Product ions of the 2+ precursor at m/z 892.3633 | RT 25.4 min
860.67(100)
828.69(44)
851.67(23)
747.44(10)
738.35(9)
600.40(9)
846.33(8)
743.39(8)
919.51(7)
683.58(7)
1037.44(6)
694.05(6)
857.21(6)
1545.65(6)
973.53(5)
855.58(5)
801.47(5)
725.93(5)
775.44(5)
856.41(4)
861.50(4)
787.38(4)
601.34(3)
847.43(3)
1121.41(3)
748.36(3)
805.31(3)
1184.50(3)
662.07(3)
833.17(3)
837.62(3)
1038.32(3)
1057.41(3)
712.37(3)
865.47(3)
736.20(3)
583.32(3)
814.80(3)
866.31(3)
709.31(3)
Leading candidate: FSVSC(cam)M(ox)HGDM(ox)PQAER
Confidence in the match: fairly confident, 90%
PTMs: carbamidomethylation on C5, oxidation on M6 and oxidation on M10
Formula: C71H110N22O26S3
Error: -0.2 ppm
Protein match: Probable eukaryotic initiation factor 4A (TCDM_08391, V5ASE8)
Residues: 286-300
Protein's organism: Trypanosoma cruzi
Observed mass: 1782.712 Da
Order not fixed by the main ion series: F1-S2, S4-H7, G8-D9, P11-R15
Annotation: 583.32 (y5-NH3) | 600.40 (y5) | 601.34 (y5 isotope) | 725.93 (y12^2+) | 747.44 (y6) | 748.36 (y6 isotope) | 775.44 (y13^2+) | 865.47 (b7) | 919.51 (y8) | 1037.44 (b9) | 1038.32 (b9 isotope) | 1184.50 (b10)

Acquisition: The sample was obtained from Trypanosoma cruzi Dm28c. The sample: strain: Dm28c; treatment: pull-down bait TceIF4AIII. The proteins were cleaved with trypsin. Recorded on LTQ Orbitrap XL ETD. The fragment scans are low resolution (about ±0.5 m/z).